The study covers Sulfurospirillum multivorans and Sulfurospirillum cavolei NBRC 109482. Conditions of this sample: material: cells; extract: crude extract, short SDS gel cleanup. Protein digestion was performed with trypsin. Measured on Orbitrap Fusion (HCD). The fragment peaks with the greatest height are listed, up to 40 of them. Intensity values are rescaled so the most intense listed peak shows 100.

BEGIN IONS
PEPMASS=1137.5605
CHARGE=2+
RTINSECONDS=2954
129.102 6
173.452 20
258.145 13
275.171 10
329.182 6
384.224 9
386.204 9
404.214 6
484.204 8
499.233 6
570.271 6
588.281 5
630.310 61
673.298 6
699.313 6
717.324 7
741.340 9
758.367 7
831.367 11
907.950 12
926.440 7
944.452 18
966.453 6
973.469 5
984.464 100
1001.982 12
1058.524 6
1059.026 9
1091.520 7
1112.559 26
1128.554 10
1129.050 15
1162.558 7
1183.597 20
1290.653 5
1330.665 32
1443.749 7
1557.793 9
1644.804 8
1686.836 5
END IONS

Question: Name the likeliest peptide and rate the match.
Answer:
* ASLGMGAENIFAKPEQPEEQK 99%

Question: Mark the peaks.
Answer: 275.17 (y2), 404.21 (y3), 630.31 (y5), 758.37 (y6), 984.46 (y8), 1112.56 (y9), 1183.60 (y10), 1330.67 (y11), 1443.75 (y12), 1557.79 (y13), 1686.84 (y14), 907.95 (y16(2+)), 973.47 (y17(2+)), 1001.98 (y18(2+)), 1058.52 (y19(2+)), 329.18 (b4), 588.28 (b7), 717.32 (b8), 831.37 (b9), 944.45 (b10), 1091.52 (b11), 1162.56 (b12), 1290.65 (b13), 1644.80 (b16), 129.10 (y1-H2O), 258.15 (y2-NH3), 386.20 (y3-H2O), 741.34 (y6-NH3), 966.45 (y8-H2O), 499.23 (b6-H2O), 570.27 (b7-H2O), 699.31 (b8-H2O), 926.44 (b10-H2O), 1128.55 (prec-H2O(2+)), 1129.05 (prec-NH3(2+)), 484.20 (internal EQPE), 1059.03 (y19(2+) iso1)

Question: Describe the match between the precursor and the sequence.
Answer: Using the theoretical m/z of 1137.5572, one obtains an error of +2.9 ppm.